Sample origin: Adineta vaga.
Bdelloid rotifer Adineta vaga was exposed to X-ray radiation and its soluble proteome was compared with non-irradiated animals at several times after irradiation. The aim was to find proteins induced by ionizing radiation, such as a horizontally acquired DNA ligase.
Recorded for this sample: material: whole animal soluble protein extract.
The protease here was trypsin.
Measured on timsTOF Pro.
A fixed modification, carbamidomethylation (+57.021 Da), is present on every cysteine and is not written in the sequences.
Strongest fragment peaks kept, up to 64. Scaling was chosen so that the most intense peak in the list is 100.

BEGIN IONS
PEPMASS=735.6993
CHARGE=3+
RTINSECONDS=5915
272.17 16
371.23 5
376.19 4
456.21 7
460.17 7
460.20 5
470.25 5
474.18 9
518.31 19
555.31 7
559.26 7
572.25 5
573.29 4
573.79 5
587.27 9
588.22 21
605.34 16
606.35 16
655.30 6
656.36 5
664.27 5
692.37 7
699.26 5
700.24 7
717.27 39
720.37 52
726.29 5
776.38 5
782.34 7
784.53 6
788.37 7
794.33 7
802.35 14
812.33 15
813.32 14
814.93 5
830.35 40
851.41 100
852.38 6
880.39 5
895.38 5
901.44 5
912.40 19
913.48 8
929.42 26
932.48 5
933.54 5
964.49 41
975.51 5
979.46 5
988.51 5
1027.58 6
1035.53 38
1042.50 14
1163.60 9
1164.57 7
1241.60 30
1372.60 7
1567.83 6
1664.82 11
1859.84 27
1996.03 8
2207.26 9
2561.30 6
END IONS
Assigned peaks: y2 (272.17); y3 (371.23); b4 (460.17); y4 (518.31); y10-H2O²⁺ (573.29); y10-NH3²⁺ (573.79); b5 (588.22); y5 (605.34); b6-H2O (699.26); b6-NH3 (700.24); b6 (717.27); y6 (720.37); b7-H2O (812.33); b7-NH3 (813.32); b7 (830.35); y7 (851.41); b8-NH3 (912.40); b8 (929.42); y8 (964.49); y9 (1035.53); b9 (1042.50); y10 (1163.60); b11 (1241.60)
Peptide: NESEQEIVIQAIMDSFVPR
Posterior probability: 99%
Lower-ranked matches: n/a
Chemical formula: C95H153N25O33S
Intensity explained: 65%
Backbone bonds with an ion: 14 of 18
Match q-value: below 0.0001
Measured neutral mass: 2204.076 Da